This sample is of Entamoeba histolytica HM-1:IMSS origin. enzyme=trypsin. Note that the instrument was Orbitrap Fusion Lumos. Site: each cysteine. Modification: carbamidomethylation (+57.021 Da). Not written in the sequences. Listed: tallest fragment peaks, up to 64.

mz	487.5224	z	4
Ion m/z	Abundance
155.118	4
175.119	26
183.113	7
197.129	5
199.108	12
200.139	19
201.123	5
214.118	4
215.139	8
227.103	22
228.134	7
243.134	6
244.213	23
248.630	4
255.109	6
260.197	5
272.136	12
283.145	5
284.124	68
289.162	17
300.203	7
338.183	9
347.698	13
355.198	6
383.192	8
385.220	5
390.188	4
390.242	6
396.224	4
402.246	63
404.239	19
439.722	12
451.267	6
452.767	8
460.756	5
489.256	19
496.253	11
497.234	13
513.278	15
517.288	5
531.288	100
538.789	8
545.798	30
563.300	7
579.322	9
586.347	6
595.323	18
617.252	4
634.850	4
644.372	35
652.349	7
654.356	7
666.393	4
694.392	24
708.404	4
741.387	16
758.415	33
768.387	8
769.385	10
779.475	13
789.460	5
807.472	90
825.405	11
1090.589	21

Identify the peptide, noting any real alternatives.
KTEHVVIPEGVNIEINR
Confidence: 0.99
Could also be: nothing close

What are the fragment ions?
531.288 y4
807.472 b7
284.124 int(PEG)
402.246 y3
644.372 y5
758.415 y6
545.798 b10^2+
175.119 y1
694.392 b6
227.103 int(PE)
1090.589 b10
200.139 int(NI-28)
404.239 b7^2+
595.323 b5
289.162 y2
741.387 y6-17
513.278 y4-18
497.234 int(PEGVN)
347.698 b6^2+
779.475 a7
272.136 y2-17
199.108 int(PE-28)
496.253 b4
383.192 int(PEGV)
452.767 b8^2+
215.139 int(IE-28)
228.134 int(NI)
652.349 b12^2+
243.134 int(IE)
789.460 b7-18
517.288 b9^2+
385.220 y3-17
248.630 b4^2+
666.393 a6
214.118 int(VN)

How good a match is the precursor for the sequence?
Taking 487.5219 as the calculated m/z, the error equals +1.0 ppm.

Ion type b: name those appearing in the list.
b4, b5, b6, b7, b8, b9, b10 and b12.

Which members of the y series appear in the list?
y1, y2, y3, y4, y5 and y6.

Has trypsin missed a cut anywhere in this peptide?
1: after K1.